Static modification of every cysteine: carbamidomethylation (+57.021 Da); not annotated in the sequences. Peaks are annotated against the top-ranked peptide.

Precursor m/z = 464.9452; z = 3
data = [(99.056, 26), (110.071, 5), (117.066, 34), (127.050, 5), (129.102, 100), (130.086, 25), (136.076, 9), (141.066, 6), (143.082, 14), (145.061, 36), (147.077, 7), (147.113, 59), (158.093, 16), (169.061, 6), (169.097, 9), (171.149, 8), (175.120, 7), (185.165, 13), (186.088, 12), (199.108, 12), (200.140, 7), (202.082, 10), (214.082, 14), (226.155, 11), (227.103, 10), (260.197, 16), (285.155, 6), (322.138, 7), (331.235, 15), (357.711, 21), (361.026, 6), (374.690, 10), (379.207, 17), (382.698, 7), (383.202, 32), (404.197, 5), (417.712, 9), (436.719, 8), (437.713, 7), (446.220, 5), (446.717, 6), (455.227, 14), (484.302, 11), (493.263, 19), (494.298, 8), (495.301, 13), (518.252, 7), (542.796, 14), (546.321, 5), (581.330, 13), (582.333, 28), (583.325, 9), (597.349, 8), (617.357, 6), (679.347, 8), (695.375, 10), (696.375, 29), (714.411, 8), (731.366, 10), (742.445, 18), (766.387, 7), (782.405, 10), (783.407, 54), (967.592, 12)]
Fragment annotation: y1 = 147.113 | y3 = 331.235 | y7 = 742.445 | y9 = 967.592 | y9(2+) = 484.302 | y11(2+) = 597.349 | b2 = 200.140 | y1-H2O = 129.102 | y1-NH3 = 130.086
Candidate peptides:
1. AKPEPKPQVSIAK | 0.90
Modified residues: none; Calculated monoisotopic mass: 1391.8136 Da; Mass error: +0.1 ppm; Share of listed intensity explained: 27%; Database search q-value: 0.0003; Measured neutral mass: 1391.814 Da
Likely interfering peptide: GSSNSYAIK (2+, m/z 463.73): b2 = 145.061 | y2 = 260.197 | y4 = 494.298 | y5 = 581.330 | y6 = 695.375 | y7 = 782.405

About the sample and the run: Taxon: Ectocarpus siliculosus. Experimental condition: strain: Ec32; material: histones from isolated nuclei; extract: acid-extracted histones, SDS-PAGE gel band, protease digest. Enzyme used for proteolysis: trypsin. These are HCD spectra acquired on Q Exactive HF-X.